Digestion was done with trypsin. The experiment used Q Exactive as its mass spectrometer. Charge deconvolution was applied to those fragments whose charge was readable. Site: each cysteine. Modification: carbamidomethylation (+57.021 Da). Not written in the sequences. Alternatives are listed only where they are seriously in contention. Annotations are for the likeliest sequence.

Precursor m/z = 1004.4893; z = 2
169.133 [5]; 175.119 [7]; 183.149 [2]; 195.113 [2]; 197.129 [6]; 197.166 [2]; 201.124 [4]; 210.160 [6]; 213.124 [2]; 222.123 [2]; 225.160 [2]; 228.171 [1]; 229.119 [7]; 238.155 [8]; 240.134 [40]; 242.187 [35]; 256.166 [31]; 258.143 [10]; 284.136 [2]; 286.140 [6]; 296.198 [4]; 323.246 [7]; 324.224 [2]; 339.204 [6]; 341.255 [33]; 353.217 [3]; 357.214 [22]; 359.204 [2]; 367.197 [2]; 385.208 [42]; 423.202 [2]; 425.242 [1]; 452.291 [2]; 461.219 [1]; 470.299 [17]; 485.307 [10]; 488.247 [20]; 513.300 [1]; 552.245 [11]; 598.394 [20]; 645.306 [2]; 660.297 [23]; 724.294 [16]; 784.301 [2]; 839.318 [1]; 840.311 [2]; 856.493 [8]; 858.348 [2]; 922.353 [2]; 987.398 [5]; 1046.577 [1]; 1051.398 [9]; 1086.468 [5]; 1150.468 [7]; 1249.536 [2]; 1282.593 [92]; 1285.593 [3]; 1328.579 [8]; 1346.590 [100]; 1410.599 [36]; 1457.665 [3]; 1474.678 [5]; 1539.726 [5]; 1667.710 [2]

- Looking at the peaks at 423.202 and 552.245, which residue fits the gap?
  Difference 129.043, in line with glutamate (E) (residue mass 129.043).

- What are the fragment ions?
  175.12 y(1) | 423.20 y(3) | 552.25 y(4) | 724.29 y(6) | 839.32 y(7) | 1410.60 y(12) | 242.19 b(2) | 341.26 b(3) | 470.30 b(4) | 598.39 b(5) | 359.20 y(3)-CH4SO | 488.25 y(4)-CH4SO | 660.30 y(6)-CH4SO | 922.35 y(8)-CH4SO | 1051.40 y(9)-CH4SO | 1150.47 y(10)-CH4SO | 1249.54 y(11)-CH4SO | 1346.59 y(12)-CH4SO | 1474.68 y(13)-CH4SO | 225.16 b(2)-NH3 | 323.25 b(3)-H2O | 452.29 b(4)-H2O | 296.20 internal PVV | 339.20 internal KVE-H2O | 357.21 internal KVE | 425.24 internal PVVE | 485.31 internal KVEK

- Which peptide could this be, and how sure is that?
  IKVEKPVVEM(+15.99)DGDEM(+15.99)TR
Chance of being right: 99%